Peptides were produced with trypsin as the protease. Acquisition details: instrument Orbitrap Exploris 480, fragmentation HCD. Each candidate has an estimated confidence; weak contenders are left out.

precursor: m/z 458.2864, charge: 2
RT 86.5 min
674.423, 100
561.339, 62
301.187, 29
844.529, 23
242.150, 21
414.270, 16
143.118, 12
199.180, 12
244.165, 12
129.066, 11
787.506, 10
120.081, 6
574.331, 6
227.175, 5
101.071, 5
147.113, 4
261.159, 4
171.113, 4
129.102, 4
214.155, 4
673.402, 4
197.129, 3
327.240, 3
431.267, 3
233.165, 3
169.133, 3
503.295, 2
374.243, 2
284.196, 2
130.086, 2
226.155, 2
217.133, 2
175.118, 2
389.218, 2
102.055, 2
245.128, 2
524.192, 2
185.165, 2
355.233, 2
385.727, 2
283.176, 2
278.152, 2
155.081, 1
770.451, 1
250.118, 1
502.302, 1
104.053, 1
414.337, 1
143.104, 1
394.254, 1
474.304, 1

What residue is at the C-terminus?
The residue is lysine (K).

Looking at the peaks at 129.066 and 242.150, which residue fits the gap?
It works out to 113.084, which fits leucine or isoleucine (L/I) (residue mass 113.084).

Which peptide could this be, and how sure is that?
AGIIFIGPK
How sure: 0.98

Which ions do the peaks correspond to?
m/z 101.071: a2
m/z 120.081: Imm-F
m/z 129.066: b2
m/z 129.102: y1-H2O
m/z 130.086: y1-NH3
m/z 143.118: int GI-CO
m/z 147.113: y1
m/z 155.081: int GP
m/z 171.113: int GI
m/z 199.180: int II-CO
m/z 214.155: a3
m/z 226.155: y2-H2O
m/z 227.175: int II
m/z 233.165: int IF-CO
m/z 242.150: b3
m/z 244.165: y2
m/z 261.159: int IF
m/z 283.176: y3-H2O
m/z 284.196: int GII
m/z 301.187: y3
m/z 327.240: a4
m/z 355.233: b4
m/z 374.243: int IIF
m/z 394.254: y7++
m/z 414.270: y4
m/z 431.267: int GIIF
m/z 474.304: a5
m/z 502.302: b5
m/z 561.339: y5
m/z 674.423: y6
m/z 787.506: y7
m/z 844.529: y8

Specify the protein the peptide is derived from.
Pyruvate carboxylase (RL4638, Q1MAB7, Rhizobium johnstonii), residues 106 to 114; number of other genes with the same peptide: 6.

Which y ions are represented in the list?
y1, y2, y3, y4, y5, y6, y7 and y8.

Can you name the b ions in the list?
b2, b3, b4 and b5.

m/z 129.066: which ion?
At m/z 129.066: b2, corresponding to the first 2 residues (AG), charge 1+.